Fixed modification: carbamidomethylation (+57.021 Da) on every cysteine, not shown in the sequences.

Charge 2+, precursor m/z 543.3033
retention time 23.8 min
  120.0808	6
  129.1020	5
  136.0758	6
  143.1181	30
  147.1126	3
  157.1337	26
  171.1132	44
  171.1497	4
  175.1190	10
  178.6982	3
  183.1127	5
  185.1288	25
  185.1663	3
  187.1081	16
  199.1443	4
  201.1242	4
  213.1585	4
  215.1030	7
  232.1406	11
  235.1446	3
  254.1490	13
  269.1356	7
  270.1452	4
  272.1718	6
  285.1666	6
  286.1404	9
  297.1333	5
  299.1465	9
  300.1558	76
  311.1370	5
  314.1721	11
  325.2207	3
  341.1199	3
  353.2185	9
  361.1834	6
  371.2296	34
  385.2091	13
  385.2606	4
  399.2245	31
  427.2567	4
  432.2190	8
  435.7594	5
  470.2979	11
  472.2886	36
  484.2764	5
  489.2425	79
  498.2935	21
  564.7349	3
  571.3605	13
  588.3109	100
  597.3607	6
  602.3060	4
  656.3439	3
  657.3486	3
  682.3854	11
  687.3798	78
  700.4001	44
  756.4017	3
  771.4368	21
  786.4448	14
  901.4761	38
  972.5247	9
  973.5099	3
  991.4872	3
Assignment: LADVVVGAEGR (prob. 99%)
Mods: none; Formula: C46H80N14O16; Calculated monoisotopic mass: 1084.5877 Da; Taxon: Mus musculus; Neutral mass: 1084.592 Da; Stretches of unproven order: L1-A2
Peak annotations:
  120.0808	6 "unassigned"
  129.1020	5 "unassigned"
  136.0758	6 "unassigned"
  143.1181	30 "unassigned"
  147.1126	3 "unassigned"
  157.1337	26 "a2"
  171.1132	44 "unassigned"
  171.1497	4 "VV-CO internal"
  175.1190	10 "y1"
  178.6982	3 "unassigned"
  183.1127	5 "unassigned"
  185.1288	25 "b2"
  185.1663	3 "unassigned"
  187.1081	16 "DV-CO internal"
  199.1443	4 "VV internal"
  201.1242	4 "unassigned"
  213.1585	4 "unassigned"
  215.1030	7 "DV internal"
  232.1406	11 "y2"
  235.1446	3 "unassigned"
  254.1490	13 "unassigned"
  269.1356	7 "unassigned"
  270.1452	4 "unassigned"
  272.1718	6 "unassigned"
  285.1666	6 "unassigned"
  286.1404	9 "ADV internal"
  297.1333	5 "unassigned"
  299.1465	9 "unassigned"
  300.1558	76 "b3"
  311.1370	5 "unassigned"
  314.1721	11 "DVV internal"
  325.2207	3 "unassigned"
  341.1199	3 "unassigned"
  353.2185	9 "unassigned"
  361.1834	6 "y3"
  371.2296	34 "a4"
  385.2091	13 "ADVV internal"
  385.2606	4 "unassigned"
  399.2245	31 "b4"
  427.2567	4 "unassigned"
  432.2190	8 "y4"
  435.7594	5 "unassigned"
  470.2979	11 "a5"
  472.2886	36 "unassigned"
  484.2764	5 "unassigned"
  489.2425	79 "y5"
  498.2935	21 "b5"
  564.7349	3 "unassigned"
  571.3605	13 "unassigned"
  588.3109	100 "y6"
  597.3607	6 "b6"
  602.3060	4 "unassigned"
  656.3439	3 "unassigned"
  657.3486	3 "unassigned"
  682.3854	11 "unassigned"
  687.3798	78 "y7"
  700.4001	44 "unassigned"
  756.4017	3 "unassigned"
  771.4368	21 "unassigned"
  786.4448	14 "y8"
  901.4761	38 "y9"
  972.5247	9 "unassigned"
  973.5099	3 "unassigned"
  991.4872	3 "unassigned"

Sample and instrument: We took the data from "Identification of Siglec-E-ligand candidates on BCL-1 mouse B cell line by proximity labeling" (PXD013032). Sample source (organism): Mus musculus. The protease here was trypsin. Fragmentation by HCD; spectra measured on Orbitrap Fusion.